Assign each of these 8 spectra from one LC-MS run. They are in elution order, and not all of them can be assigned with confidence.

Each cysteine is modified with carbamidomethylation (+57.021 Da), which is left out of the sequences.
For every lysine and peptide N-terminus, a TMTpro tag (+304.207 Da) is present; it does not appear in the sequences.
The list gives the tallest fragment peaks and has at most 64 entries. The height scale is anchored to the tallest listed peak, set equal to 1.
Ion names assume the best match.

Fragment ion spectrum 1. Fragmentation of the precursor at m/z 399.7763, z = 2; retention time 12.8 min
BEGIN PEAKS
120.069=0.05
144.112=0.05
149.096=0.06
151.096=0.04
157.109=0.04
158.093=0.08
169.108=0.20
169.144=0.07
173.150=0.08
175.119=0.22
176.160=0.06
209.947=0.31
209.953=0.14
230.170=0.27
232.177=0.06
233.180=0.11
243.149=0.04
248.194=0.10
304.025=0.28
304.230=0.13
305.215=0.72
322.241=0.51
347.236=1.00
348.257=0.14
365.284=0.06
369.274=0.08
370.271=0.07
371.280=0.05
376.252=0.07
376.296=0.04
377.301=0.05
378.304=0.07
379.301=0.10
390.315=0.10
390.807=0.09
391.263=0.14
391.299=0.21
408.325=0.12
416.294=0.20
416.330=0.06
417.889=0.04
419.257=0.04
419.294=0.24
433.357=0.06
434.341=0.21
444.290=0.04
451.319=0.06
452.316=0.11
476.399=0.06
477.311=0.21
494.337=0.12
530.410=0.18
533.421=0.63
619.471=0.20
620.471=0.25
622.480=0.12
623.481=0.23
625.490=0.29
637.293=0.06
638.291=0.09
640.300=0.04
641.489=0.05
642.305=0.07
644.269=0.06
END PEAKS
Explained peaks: no assignments
Peptide: no confident match

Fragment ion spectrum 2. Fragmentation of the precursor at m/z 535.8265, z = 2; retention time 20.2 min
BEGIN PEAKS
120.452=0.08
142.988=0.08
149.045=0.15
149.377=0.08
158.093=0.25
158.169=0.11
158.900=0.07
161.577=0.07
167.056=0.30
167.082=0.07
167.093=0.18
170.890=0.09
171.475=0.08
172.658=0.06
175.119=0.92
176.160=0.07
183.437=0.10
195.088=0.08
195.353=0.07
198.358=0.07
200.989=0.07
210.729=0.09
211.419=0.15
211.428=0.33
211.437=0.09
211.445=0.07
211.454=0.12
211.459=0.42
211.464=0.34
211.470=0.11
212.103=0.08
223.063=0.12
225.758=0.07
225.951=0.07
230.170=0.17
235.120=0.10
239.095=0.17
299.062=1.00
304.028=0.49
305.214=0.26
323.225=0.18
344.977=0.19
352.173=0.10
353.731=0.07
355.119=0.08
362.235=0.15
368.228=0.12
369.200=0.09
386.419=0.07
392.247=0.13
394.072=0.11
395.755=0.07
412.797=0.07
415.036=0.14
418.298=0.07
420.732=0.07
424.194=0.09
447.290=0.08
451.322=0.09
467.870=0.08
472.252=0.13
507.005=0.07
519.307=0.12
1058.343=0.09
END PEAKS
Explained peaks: no assignments
Peptide: no peptide assigned

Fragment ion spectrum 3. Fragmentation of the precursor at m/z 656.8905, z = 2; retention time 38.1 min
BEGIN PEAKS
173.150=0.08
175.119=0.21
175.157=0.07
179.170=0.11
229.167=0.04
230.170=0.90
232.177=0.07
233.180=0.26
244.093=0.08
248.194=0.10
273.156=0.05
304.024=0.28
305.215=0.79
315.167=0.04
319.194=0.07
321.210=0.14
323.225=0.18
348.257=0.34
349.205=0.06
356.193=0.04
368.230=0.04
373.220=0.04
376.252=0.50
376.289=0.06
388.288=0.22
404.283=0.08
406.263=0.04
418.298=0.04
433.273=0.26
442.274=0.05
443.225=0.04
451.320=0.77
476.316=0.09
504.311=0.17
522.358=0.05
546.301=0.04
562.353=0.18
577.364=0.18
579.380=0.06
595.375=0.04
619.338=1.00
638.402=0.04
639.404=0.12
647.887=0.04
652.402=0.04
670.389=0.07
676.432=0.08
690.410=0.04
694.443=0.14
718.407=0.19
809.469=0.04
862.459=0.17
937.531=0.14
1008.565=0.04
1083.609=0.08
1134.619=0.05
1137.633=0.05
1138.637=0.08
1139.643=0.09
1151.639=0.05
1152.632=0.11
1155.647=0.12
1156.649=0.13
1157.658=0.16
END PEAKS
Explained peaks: y(1) at 451.320; y(5) at 809.469; y(7) at 937.531; b(1) at 376.252; b(2) at 433.273; b(3) at 504.311; b(5) at 690.410; b(7) at 862.459; a(1) at 348.257; a(3) at 476.316; prec-18^2 at 647.887; int GASV at 315.167; tag ion at 305.215
Peptide: AGASVDGK - very weak

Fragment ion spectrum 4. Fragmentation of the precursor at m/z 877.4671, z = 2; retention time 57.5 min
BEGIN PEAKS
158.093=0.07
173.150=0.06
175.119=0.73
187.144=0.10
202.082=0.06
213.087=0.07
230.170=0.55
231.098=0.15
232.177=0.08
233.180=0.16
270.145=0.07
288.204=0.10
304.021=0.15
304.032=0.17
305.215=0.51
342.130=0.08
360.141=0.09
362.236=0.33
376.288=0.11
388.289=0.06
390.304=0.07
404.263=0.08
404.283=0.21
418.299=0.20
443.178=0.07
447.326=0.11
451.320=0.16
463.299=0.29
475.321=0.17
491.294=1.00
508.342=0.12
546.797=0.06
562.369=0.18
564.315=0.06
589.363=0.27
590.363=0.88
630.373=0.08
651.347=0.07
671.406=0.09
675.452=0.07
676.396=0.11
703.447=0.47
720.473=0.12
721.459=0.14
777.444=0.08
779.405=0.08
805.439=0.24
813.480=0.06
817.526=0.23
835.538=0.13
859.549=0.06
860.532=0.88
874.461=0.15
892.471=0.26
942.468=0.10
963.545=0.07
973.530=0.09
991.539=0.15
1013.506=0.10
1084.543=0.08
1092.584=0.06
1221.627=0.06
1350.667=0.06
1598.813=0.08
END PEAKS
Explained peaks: no assignments
Peptide: none found

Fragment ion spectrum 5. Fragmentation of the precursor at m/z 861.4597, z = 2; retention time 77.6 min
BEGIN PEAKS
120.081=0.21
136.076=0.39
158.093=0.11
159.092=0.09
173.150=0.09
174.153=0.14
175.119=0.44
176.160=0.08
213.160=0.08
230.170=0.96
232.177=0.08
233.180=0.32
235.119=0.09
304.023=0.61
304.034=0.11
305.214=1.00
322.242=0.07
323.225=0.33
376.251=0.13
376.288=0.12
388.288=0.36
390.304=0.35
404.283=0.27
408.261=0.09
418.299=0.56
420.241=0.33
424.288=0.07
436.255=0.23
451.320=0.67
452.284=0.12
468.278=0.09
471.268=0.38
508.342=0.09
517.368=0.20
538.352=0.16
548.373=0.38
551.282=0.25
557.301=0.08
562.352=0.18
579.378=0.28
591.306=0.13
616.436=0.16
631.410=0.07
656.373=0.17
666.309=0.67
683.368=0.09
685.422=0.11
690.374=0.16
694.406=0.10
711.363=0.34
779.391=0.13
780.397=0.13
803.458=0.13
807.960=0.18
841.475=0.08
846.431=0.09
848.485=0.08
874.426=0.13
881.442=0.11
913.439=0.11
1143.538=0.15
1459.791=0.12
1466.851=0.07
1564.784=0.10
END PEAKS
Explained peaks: y(1) at 451.320; y(2) at 579.378; y(3) at 694.406; y(4) at 841.475; b(1) at 436.255; b(2) at 551.282; b(3) at 666.309; b(4) at 779.391; y(2)-17 at 562.352; a(1) at 408.261; immonium F at 120.081; tag ion at 305.214; b(4) iso1 at 780.397
Peptide: MDDLTFDQK isolated at M+1 - strong
Modifications: only the fixed ones

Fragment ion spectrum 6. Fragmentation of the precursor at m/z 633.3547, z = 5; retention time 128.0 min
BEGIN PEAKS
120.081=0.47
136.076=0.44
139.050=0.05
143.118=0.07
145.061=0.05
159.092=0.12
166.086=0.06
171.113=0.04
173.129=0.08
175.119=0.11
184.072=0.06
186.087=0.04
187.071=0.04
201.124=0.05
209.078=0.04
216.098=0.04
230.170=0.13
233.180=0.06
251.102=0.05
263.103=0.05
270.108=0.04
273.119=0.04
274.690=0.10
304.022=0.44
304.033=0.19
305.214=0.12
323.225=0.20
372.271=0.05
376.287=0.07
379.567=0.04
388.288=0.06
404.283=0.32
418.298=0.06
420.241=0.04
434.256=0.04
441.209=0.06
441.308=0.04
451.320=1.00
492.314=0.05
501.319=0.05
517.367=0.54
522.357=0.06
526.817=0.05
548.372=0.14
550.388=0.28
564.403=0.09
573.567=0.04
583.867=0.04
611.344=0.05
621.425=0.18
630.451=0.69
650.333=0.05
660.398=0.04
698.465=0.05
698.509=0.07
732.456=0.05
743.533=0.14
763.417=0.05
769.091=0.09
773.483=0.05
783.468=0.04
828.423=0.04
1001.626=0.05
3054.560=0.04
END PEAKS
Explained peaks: no assignments
Peptide: unidentified

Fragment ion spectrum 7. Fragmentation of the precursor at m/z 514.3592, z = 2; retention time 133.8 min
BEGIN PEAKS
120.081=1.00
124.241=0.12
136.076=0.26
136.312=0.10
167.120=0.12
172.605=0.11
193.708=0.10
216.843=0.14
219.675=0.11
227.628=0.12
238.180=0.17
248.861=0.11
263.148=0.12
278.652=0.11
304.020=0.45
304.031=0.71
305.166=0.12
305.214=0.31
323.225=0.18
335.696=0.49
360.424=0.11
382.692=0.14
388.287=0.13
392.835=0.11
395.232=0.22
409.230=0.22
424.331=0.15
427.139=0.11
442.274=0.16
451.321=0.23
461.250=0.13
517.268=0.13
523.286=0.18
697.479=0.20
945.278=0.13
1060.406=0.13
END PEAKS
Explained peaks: no assignments
Peptide: no peptide assigned

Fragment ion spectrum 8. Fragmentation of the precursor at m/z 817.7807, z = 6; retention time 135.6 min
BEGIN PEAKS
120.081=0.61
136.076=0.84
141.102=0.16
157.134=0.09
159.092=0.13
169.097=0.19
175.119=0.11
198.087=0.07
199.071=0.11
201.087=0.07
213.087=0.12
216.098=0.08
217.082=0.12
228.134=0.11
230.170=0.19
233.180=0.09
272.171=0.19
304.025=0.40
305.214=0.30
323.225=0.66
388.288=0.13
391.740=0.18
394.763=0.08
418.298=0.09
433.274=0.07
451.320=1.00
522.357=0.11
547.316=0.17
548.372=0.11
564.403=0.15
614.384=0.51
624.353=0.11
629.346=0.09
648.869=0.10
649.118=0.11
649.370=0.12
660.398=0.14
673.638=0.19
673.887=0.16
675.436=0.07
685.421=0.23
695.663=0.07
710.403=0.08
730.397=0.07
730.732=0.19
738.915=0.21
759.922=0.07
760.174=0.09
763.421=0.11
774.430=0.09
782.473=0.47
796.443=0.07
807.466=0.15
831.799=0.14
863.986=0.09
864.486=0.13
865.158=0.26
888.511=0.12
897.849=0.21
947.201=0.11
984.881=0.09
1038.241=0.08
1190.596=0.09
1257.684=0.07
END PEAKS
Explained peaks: no assignments
Peptide: no confident match

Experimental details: The sample originates from Rattus norvegicus. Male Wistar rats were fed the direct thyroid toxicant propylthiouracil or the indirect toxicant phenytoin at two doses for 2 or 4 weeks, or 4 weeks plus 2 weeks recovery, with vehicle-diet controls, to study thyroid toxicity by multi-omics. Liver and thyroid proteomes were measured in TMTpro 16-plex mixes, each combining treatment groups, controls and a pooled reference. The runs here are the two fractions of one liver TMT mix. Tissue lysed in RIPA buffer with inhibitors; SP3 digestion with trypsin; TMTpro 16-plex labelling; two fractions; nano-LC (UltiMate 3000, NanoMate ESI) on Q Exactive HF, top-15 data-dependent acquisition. Recorded for this sample: strain: Wistar (RjHan:WI), male; material: liver; fraction: 1. The digesting enzyme was trypsin. Acquired on Q Exactive HF with HCD.